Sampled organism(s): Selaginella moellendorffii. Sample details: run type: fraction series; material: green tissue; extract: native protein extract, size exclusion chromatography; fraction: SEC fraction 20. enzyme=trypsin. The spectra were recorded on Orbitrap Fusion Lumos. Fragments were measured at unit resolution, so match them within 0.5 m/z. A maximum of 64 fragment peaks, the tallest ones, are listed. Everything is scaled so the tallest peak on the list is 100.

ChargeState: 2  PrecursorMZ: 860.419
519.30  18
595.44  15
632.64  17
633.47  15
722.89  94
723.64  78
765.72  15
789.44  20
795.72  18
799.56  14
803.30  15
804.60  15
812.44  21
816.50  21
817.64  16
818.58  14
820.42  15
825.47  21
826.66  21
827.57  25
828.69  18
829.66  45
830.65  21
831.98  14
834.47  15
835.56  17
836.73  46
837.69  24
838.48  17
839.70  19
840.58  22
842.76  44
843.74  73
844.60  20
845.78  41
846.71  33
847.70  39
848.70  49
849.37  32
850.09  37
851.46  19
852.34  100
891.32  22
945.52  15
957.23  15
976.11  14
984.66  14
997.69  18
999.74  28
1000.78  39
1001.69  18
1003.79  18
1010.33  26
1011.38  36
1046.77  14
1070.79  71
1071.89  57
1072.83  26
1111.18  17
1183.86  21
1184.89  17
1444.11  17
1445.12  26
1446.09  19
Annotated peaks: {"y5": 595.44, "y9": 999.74, "y10 +A": 1070.79, "y11 +I": 1183.86, "b4-H2O": 519.30, "p-H2O²⁺": 851.46, "p-NH3²⁺": 852.34, "y10 isotope": 1071.89, "y11 isotope": 1184.89}
Candidates, best first:
#1 EM(ox)PYIASM(ox)GIYVVSK (0.75)
#2 EM(ox)PYIAM(ox)SGIYVVSK (0.15)